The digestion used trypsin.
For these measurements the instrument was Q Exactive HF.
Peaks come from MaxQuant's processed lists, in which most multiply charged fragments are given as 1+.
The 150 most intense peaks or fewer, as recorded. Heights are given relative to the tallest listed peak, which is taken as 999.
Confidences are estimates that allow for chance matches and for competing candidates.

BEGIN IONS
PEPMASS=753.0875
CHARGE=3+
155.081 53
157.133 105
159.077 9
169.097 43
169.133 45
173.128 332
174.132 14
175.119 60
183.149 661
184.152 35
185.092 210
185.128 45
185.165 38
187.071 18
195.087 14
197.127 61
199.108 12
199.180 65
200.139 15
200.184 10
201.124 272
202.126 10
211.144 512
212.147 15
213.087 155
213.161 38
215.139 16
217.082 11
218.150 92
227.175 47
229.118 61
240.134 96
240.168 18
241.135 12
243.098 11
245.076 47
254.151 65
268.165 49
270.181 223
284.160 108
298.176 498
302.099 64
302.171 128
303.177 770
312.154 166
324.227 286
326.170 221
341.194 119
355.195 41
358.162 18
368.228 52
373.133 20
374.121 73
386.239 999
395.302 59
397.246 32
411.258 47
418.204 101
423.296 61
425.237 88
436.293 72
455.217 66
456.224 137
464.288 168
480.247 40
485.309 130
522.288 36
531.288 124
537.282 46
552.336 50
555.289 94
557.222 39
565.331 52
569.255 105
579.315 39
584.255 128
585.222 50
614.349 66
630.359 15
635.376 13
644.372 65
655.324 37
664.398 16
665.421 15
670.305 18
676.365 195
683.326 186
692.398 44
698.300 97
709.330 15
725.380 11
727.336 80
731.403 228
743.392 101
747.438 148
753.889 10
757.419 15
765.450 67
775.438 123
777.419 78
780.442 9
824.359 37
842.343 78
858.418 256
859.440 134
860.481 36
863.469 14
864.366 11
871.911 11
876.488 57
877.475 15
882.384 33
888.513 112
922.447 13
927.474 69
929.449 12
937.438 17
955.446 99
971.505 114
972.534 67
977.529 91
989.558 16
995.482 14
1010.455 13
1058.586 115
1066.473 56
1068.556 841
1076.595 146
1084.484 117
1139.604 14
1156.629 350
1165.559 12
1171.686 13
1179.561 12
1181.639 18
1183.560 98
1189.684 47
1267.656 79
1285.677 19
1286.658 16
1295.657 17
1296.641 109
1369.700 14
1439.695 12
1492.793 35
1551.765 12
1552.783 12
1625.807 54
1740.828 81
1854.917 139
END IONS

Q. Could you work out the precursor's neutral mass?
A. The expression (m/z − 1.00728) × 3 evaluates to 2256.241 Da.

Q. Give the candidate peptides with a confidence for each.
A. SITPVGPLPDVLPLDEEVPAAK 90%

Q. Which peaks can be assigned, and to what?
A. a2 at 173.128, a2 isotope at 174.132, y2-H2O at 200.139, b2 at 201.124, b2 isotope at 202.126, y2 at 218.150, int. PAA at 240.134, int. PAA isotope at 241.135, int. PVG at 254.151, int. GPL at 268.165, b3-H2O at 284.160, int. TPV at 298.176, b3 at 302.171, int. PDV at 312.154, int. LPL at 324.227, int. LPD at 326.170, int. TPVG at 355.195, int. LDE at 358.162, y4-H2O at 368.228, int. DEE at 374.121, y4 at 386.239, int. ITPV at 411.258, int. VLPL at 423.296, int. LPDV at 425.237, int. PVGPL at 464.288, y5 at 485.309, int. PLPDV at 522.288, int. PLDEE at 584.255, y6 at 614.349, int. PLPDVL at 635.376, int. PLDEEV at 683.326, y7-H2O at 725.380, y7 at 743.392, b8-H2O at 747.438, b8 at 765.450, y8 at 858.418, y9 at 971.505, b10 at 977.529, b11-H2O at 1058.586, y10 at 1068.556, b11 at 1076.595, y11 at 1181.639, b12 at 1189.684, y14 at 1492.793

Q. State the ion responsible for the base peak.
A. m/z 386.239: y4, the last 4 residues (PAAK), charge 1+.

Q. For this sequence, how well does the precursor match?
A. Calculation gives m/z 753.0824, hence an error of +6.8 ppm.

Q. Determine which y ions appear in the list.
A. y2, y4, y5, y6, y7, y8, y9, y10, y11 and y14.